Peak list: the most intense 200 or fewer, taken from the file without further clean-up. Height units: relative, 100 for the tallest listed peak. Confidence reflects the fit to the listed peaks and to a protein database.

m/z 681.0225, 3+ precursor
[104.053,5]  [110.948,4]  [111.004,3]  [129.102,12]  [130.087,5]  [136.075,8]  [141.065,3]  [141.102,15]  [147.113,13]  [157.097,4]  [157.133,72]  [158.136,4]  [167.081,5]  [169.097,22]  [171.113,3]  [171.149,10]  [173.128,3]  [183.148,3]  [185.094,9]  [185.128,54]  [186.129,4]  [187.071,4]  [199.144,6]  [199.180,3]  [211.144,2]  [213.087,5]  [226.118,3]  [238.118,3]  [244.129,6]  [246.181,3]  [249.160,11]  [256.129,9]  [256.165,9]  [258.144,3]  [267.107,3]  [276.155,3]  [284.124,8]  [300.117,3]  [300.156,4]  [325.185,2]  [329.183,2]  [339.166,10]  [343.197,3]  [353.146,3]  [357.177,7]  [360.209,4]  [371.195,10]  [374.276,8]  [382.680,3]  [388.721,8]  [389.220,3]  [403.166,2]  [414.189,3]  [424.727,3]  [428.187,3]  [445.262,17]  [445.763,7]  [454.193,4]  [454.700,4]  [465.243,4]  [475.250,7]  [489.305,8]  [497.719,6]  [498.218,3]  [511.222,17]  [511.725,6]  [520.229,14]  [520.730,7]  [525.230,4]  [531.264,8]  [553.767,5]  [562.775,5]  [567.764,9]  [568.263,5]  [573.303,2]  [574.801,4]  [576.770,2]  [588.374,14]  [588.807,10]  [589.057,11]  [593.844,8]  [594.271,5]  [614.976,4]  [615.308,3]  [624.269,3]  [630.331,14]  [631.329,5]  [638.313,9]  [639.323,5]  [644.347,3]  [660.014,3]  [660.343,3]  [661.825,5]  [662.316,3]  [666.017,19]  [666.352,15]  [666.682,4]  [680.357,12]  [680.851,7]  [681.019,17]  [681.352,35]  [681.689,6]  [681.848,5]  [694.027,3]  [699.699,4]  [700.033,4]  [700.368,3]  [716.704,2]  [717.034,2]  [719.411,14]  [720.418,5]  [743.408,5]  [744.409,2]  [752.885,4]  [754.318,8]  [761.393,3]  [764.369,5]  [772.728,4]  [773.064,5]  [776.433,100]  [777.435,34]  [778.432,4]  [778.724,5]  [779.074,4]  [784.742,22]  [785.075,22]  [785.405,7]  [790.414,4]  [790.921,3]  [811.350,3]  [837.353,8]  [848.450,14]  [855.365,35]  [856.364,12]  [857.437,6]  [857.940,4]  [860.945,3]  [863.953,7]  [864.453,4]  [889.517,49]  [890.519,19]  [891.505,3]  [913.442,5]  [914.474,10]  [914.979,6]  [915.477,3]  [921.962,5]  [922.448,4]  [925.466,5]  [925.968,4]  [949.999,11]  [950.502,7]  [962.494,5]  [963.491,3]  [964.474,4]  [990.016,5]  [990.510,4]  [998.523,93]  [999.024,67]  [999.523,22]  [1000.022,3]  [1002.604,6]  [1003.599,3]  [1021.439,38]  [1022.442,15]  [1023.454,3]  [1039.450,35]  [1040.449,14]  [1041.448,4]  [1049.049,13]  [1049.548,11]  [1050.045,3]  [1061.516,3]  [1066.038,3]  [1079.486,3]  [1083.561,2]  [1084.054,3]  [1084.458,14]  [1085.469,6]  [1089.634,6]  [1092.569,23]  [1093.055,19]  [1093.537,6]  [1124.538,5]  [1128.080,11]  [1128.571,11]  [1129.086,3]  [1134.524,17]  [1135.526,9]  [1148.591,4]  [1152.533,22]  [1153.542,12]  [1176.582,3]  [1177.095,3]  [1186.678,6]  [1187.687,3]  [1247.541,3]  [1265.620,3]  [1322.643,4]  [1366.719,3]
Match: VVEHEC(cam)TPSILGMVDKVK, probability 99%
Modifications: carbamidomethylation on C6
Elemental formula: C88H149N23O28S2
Monoisotopic mass: 2040.0384 Da
Mass error: +3.6 ppm
Share of listed intensity explained: 43%
Bond coverage: 15 of 17
Protein match: Large ribosomal subunit protein uL30 (rpmD, A0A139L2S0)
Position in protein: 45-62
Organism: Bacteroides intestinalis
Peaks accounted for:
imm(M) 104.053
y1-H2O+ 129.102
y1-NH3+ 130.087
y1+ 147.113
int. LG 171.113
a2+ 171.149
b2+ 199.144
int. DK 244.129
y2+ 246.181
int. EH 267.107
int. VDK 343.197
y6++ 360.209
y3+ 374.276
y7++ 388.721
y7++ isotope 389.220
int. GMVD 403.166
b7++ 428.187
y8++ 445.262
y8++ isotope 445.763
b4+ 465.243
y4+ 489.305
b9-H2O++ 511.222
b9-H2O++ isotope 511.725
b9++ 520.229
b9++ isotope 520.730
b10-H2O++ 567.764
b10-H2O++ isotope 568.263
b10++ 576.770
y5+ 588.374
y11++ 593.844
y16+++ 614.976
y16+++ isotope 615.308
b12++ 661.825
prec+++ 681.019
prec+++ isotope 681.352
prec+++ 2nd isotope 681.689
y6+ 719.411
y6+ isotope 720.418
b6+ 754.318
y7+ 776.433
y7+ isotope 777.435
y7+ 2nd isotope 778.432
b7-H2O+ 837.353
b7+ 855.365
b7+ isotope 856.364
y15++ 857.437
y15++ isotope 857.940
y8+ 889.517
y8+ isotope 890.519
y16-NH3++ 913.442
y16++ 921.962
y17-H2O++ 962.494
y9+ 1002.604
y9+ isotope 1003.599
b9-H2O+ 1021.439
b9-H2O+ isotope 1022.442
b9-H2O+ 2nd isotope 1023.454
b9+ 1039.450
b9+ isotope 1040.449
b9+ 2nd isotope 1041.448
y10+ 1089.634
a10+ 1124.538
b10-H2O+ 1134.524
b10-H2O+ isotope 1135.526
b10+ 1152.533
b10+ isotope 1153.542
y11+ 1186.678
y11+ isotope 1187.687
b11+ 1265.620
b12+ 1322.643
Looks chimeric with: ALADPASTPATFGRPGHINPLYAQEK (4+, m/z 681.36): b2+ 185.128, b3+ 256.165, y2+ 276.155, b4+ 371.195, y4+ 475.250, y5+ 638.313, y7+ 848.450, y12+ 1366.719

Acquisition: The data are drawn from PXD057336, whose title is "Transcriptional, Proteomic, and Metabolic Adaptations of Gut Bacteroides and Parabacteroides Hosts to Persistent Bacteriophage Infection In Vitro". Digest: trypsin. Tandem mass spectra were obtained on Orbitrap Exploris 480 by means of HCD fragmentation.